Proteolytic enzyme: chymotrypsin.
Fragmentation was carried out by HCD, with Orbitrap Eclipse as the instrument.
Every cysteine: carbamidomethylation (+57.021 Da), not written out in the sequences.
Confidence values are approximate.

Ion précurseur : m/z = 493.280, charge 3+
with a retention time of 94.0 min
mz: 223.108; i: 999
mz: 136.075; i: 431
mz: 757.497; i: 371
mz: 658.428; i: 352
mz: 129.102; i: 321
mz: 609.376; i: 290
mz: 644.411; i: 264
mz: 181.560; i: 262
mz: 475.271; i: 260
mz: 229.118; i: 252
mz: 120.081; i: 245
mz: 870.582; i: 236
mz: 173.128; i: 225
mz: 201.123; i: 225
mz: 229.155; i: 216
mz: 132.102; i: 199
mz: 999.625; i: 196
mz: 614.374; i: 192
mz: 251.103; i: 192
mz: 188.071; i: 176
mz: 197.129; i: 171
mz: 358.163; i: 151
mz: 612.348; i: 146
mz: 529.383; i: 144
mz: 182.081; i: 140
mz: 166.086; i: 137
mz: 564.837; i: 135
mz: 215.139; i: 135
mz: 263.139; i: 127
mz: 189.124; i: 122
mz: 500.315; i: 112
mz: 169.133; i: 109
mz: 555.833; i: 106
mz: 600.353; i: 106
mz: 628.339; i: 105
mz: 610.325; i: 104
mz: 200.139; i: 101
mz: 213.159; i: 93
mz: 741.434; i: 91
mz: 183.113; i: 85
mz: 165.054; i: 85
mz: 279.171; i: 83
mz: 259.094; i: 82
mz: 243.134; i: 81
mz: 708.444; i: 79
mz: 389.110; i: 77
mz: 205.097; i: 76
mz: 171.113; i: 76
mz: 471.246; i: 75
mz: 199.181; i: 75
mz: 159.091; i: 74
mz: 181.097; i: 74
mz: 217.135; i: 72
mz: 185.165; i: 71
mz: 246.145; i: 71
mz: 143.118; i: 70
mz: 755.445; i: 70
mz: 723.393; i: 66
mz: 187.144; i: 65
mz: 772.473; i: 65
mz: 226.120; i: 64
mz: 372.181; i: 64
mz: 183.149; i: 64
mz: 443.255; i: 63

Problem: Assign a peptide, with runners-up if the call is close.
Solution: SYVEELVEIRKL, secure

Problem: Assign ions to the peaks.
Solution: y1 132.10, y4 529.38, y5 658.43, y6 757.50, y7 870.58, y8 999.63, y8^2+ 500.32, y9^2+ 564.84, y10^2+ 614.37, b2 251.10, y3-17^2+ 200.14, y9-18^2+ 555.83, a2 223.11, internal VEE 358.16, internal EEL 372.18, internal VEEL 471.25, Imm-Y 136.08
Likely co-fragmented peptide: LRLPEVQGVSRIL, charge 3, m/z 493.97; its peaks: b5 609.38, y6 644.41, b6 708.44, y7 772.47